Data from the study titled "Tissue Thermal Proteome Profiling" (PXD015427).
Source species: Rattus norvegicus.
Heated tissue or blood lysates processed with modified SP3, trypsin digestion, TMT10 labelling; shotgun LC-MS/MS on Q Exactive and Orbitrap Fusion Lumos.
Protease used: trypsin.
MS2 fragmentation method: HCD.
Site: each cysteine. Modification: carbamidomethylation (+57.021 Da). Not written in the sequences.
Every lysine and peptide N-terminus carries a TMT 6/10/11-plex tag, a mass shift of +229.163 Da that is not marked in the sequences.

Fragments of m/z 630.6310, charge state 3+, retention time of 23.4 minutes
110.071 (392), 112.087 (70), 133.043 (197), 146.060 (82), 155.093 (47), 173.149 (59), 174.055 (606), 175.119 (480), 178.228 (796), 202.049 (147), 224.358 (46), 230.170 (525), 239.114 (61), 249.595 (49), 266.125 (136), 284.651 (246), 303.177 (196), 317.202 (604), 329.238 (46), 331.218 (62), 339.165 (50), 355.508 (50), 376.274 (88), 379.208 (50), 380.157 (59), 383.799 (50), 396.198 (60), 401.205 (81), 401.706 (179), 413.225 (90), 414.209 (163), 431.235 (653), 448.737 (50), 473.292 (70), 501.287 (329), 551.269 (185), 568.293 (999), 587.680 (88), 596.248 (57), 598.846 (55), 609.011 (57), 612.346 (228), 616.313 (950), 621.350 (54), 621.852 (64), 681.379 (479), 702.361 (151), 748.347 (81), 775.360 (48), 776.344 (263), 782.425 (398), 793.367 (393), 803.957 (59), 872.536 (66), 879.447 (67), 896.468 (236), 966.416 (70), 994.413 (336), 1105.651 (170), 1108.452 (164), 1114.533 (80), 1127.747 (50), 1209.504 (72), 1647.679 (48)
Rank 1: SPSDCW(diox)NTLHQQR
Match confidence: highly likely
Runners-up: none close
Calculated monoisotopic mass: 1888.8689 Da; Precursor error: +1.2 ppm; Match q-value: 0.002; From protein: Trypsin X5, isoform CRA_a (Prss59, A6IEZ6); Order taken from the database: P2-S3
Fragment matches:
175.119: y1
303.177: y2
431.235: y3
568.293: y4
284.651: y4 2+
681.379: y5
782.425: y6
896.468: y7
448.737: y7 2+
1114.533: y8
317.202: b1
501.287: b3
616.313: b4
776.344: b5
994.413: b6
1108.452: b7
1209.504: b8
413.225: y3-H2O
414.209: y3-NH3
551.269: y4-NH3
879.447: y7-NH3
473.292: a3
748.347: a5
966.416: a6
266.125: int HQ
379.208: int LHQ
110.071: imm H
112.087: imm R-NH3
133.043: imm C(cam)
230.170: cleaved tag